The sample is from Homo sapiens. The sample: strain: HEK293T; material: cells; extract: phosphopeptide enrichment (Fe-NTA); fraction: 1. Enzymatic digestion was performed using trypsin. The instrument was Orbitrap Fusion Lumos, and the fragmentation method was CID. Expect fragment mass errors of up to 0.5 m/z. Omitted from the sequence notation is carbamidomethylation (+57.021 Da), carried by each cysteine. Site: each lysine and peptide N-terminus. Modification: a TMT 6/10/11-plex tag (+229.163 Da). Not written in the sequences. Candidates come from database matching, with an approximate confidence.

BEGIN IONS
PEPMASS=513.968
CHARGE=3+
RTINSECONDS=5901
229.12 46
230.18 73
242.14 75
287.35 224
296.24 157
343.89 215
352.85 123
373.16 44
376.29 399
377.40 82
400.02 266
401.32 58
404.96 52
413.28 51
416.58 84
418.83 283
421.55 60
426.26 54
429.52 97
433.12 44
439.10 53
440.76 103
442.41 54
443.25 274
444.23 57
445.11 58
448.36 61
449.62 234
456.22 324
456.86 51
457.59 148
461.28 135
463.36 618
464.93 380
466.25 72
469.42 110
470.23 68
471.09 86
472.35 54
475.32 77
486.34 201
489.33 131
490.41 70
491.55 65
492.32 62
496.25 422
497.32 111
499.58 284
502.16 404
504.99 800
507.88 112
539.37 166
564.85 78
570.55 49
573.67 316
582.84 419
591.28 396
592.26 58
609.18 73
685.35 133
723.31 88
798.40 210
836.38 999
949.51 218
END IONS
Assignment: S(+79.97)LVGGLLQSK (prob. 0.99)
PTMs: phosphorylation on S1 | Formula: C60[13C]8H121N14[15N]2O21P | Share of listed intensity explained: 36% | Backbone bonds with an ion: 6 of 9 | Source protein: Nuclear pore complex protein Nup98-Nup96 (NUP98, P52948) | Location: 1043-1052 | Order taken from the database: S1-V3
Identified fragments: 376.29: y_1, 463.36: y_2, 591.28: y_3, 352.85: y_4^2, 609.18: b_3, 723.31: b_5, 836.38: b_6, 418.83: b_6^2, 949.51: b_7, 475.32: b_7^2, 539.37: b_8^2, 582.84: b_9^2, 426.26: b_7-H3PO4^2, 377.40: y_1+i, 592.26: y_3+i